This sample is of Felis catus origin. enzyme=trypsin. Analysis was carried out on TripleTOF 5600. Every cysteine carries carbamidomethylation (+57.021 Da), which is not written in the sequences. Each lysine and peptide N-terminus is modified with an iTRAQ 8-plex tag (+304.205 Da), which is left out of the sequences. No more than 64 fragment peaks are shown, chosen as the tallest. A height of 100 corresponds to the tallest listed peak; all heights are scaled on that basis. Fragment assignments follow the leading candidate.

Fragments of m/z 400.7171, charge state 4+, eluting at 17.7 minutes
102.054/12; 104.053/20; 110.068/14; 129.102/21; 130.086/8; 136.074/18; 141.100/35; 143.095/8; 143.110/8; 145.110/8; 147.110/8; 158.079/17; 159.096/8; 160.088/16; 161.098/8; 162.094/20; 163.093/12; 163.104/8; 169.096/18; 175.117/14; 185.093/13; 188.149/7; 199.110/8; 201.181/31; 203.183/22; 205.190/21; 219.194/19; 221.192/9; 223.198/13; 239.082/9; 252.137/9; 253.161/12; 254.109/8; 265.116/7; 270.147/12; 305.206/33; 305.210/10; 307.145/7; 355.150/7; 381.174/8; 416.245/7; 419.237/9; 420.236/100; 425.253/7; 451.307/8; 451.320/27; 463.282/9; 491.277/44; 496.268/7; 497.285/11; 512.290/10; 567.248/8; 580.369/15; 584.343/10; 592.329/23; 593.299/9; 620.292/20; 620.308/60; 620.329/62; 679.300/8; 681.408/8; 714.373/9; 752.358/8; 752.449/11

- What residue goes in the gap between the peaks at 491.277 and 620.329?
  The spacing of 129.052 matches glutamate (E), whose residue mass is 129.043.

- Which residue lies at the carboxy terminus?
  Lysine (K)

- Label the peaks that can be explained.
  451.320: y1 +K, 580.369: y2 +E, 681.408: y3 +T, 752.449: y4 +A, 425.253: y5++ +P, 420.236: b1 +D, 491.277: b2 +A, 620.329: b3 +E, 416.245: y5-H2O++, 463.282: a2, 592.329: a3, 252.137: internal PAT-H2O, 270.147: internal PAT, 102.054: imm E, 104.053: imm M

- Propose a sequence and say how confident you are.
  DAEMPATEK - very strong, 99%

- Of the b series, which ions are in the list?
  b1, b2 and b3.

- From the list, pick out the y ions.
  y1, y2, y3, y4 and y5.